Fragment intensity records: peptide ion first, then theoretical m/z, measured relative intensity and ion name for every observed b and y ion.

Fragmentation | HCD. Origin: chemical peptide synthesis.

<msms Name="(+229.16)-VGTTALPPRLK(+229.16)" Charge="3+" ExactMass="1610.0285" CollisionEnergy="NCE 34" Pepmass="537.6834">
<mz_array>329.239 371.760 376.276 386.260 420.287 476.829 487.308 489.360 512.347 561.845 562.871 588.355 613.395 618.387 641.906 659.393 772.477 839.566 1124.735 1282.804</mz_array>
<intensity_array>40 7 33 9 62 14 9 36 10 34 16 28 10 7 100 88 60 24 3 2</intensity_array>
<ion>"b1" "y4^2" "y1" "b2" "y5^2" "y6^2" "b3" "y2" "y7^2" "b9^2" "y8^2" "b4" "y9^2" "b10^2" "y10^2" "b5" "b6" "y5" "y8" "y10"</ion>
</msms>

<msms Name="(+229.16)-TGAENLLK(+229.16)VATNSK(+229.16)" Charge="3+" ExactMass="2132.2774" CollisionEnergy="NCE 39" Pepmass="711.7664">
<mz_array>331.218 376.276 388.239 459.276 463.308 577.351 588.319 603.385 643.398 659.927 678.398 692.932 702.362 716.469 728.450 749.435 773.490 778.974 815.446 835.996 838.011 848.504 873.530 879.512 902.041 928.530 1205.762 1384.856</mz_array>
<intensity_array>29 28 12 19 31 28 31 24 100 15 50 42 46 9 38 74 14 9 33 11 4 45 7 5 16 23 6 3</intensity_array>
<ion>"b1" "y1" "b2" "b3" "y2" "y3" "b4" "y7^2" "b8^2" "y8^2" "y4" "b9^2" "b5" "y9^2" "b10^2" "y5" "y10^2" "b11^2" "b6" "b12^2" "y11^2" "y6" "y12^2" "b13^2" "y13^2" "b7" "y7" "b9"</ion>
</msms>

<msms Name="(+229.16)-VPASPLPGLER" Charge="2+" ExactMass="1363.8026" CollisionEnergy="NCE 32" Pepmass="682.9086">
<mz_array>175.119 329.239 497.328 518.793 571.320 584.361 781.457 794.497 868.489 939.526 948.572 1036.579 1061.656 1190.698</mz_array>
<intensity_array>7 68 2 3 3 4 6 8 3 2 1 100 1 4</intensity_array>
<ion>"y1" "b1" "b3" "y10^2" "y5" "b4" "y7" "b6" "y8" "y9" "b8" "y10" "b9" "b10"</ion>
</msms>

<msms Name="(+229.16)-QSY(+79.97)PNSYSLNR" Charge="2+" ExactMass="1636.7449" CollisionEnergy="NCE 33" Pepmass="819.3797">
<mz_array>175.119 289.162 358.229 402.246 445.261 489.278 652.341 688.290 739.373 853.416 899.386 950.469 986.418 1149.482 1193.499 1236.514 1280.531 1463.641</mz_array>
<intensity_array>81 26 100 15 30 36 17 40 20 4 19 61 8 9 10 4 38 23</intensity_array>
<ion>"y1" "y2" "b1" "y3" "b2" "y4" "y5" "b3" "y6" "y7" "b5" "y8" "b6" "b7" "y9" "b8" "y10" "b10"</ion>
</msms>

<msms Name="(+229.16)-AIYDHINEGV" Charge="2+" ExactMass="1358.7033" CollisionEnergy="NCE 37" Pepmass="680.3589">
<mz_array>118.086 175.108 301.207 414.291 415.224 418.193 471.766 528.787 577.355 593.309 621.819 692.382 829.441 942.525</mz_array>
<intensity_array>2 1 7 9 71 2 9 20 6 7 3 100 29 2</intensity_array>
<ion>"y1" "y2" "b1" "b2" "b5^2" "y4" "b6^2" "b7^2" "b3" "b8^2" "b9^2" "b4" "b5" "b6"</ion>
</msms>

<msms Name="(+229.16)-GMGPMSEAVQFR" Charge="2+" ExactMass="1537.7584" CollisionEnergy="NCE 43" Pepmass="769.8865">
<mz_array>175.119 287.192 322.187 375.201 418.232 450.246 475.254 549.314 572.306 620.352 703.347 749.394 790.379 836.426 919.422 967.467 990.459 1064.519 1089.527 1121.541 1252.581</mz_array>
<intensity_array>100 89 22 3 59 17 86 11 7 58 53 11 34 19 74 8 54 14 15 26 13</intensity_array>
<ion>"y1" "b1" "y2" "y6^2" "b2" "y3" "b3" "y4" "b4" "y5" "b5" "y6" "b6" "y7" "b7" "y8" "b8" "y9" "b9" "y10" "y11"</ion>
</msms>

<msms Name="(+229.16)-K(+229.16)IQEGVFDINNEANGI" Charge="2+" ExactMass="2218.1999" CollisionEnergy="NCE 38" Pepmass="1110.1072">
<mz_array>189.123 303.166 587.428 688.403 700.512 744.945 801.966 828.571 858.988 923.509 957.613 959.028 1014.635 1113.703 1260.772 1375.799 1488.883 1602.926</mz_array>
<intensity_array>2 2 17 100 8 11 15 7 10 6 8 2 7 8 4 13 2 1</intensity_array>
<ion>"y2" "y3" "b1" "b8^2" "b2" "b9^2" "b10^2" "b3" "b11^2" "b12^2" "b4" "b13^2" "b5" "b6" "b7" "b8" "b9" "b10"</ion>
</msms>

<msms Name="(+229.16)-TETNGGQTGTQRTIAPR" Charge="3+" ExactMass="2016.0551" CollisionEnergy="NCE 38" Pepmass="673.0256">
<mz_array>172.108 175.119 272.172 331.218 343.209 421.254 456.293 460.260 500.288 550.812 557.341 561.308 643.352 671.863 675.351 728.884 730.868 732.373 779.408 781.392 789.394 837.934 843.930 873.453 917.453 921.979 1018.500 1075.522 1304.628</mz_array>
<intensity_array>3 100 56 30 42 5 25 57 11 5 46 33 5 12 35 7 12 29 23 10 58 14 11 15 29 22 4 10 5</intensity_array>
<ion>"y3^2" "y1" "y2" "b1" "y3" "y7^2" "y4" "b2" "y9^2" "y10^2" "y5" "b3" "y12^2" "y13^2" "b4" "y14^2" "b12^2" "b5" "y15^2" "b13^2" "b6" "b14^2" "y16^2" "b15^2" "b7" "b16^2" "b8" "b9" "b11"</ion>
</msms>